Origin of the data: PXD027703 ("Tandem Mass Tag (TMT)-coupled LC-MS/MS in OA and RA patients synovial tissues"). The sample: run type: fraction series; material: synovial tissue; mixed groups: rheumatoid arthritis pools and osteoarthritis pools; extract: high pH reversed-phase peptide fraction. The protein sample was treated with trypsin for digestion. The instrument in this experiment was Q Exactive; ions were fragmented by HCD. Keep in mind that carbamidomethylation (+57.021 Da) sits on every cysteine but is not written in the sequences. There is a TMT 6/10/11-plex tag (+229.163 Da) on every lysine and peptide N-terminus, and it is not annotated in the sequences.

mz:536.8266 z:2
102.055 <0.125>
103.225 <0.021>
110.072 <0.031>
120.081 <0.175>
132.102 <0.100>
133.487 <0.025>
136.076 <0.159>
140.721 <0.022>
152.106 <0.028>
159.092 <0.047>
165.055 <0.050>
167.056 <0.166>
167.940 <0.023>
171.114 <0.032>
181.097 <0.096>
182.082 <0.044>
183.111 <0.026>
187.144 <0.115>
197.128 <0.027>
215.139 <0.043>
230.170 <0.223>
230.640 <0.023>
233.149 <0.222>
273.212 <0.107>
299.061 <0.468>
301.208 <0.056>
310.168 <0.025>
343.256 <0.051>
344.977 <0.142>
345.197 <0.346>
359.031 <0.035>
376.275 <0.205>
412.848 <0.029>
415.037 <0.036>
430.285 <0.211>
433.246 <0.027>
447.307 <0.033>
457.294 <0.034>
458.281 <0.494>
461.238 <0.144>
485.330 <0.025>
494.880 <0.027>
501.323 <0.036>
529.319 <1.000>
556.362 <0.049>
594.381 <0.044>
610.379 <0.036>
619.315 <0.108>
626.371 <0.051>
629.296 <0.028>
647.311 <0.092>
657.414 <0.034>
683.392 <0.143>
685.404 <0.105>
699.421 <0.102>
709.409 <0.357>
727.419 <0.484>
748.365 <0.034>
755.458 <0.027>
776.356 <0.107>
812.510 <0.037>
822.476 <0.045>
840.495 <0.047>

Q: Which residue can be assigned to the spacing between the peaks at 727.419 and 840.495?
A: Difference 113.076, in line with leucine or isoleucine (L/I) (residue mass 113.084).

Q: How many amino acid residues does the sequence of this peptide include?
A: Peptide length = 8 residues.

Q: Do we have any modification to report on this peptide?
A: No, none to report.

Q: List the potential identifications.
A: DIAPTLTL [0.99]

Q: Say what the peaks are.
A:
132.102 → y1+
215.139 → y2-H2O+
230.170 → whole tag
233.149 → y2+
345.197 → b1+
430.285 → a2+
458.281 → b2+
501.323 → a3+
529.319 → b3+
626.371 → b4+
699.421 → a5+
709.409 → b5-H2O+
727.419 → b5+
812.510 → a6+
840.495 → b6+

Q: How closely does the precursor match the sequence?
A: The calculated m/z comes out at 536.8262, for an error of +0.7 ppm.

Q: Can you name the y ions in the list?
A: y1 and y2.

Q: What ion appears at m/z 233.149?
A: The ion at m/z 233.149 is y2+, corresponding to the last 2 residues (TL), charge 1+.

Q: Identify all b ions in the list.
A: b1, b2, b3, b4, b5 and b6.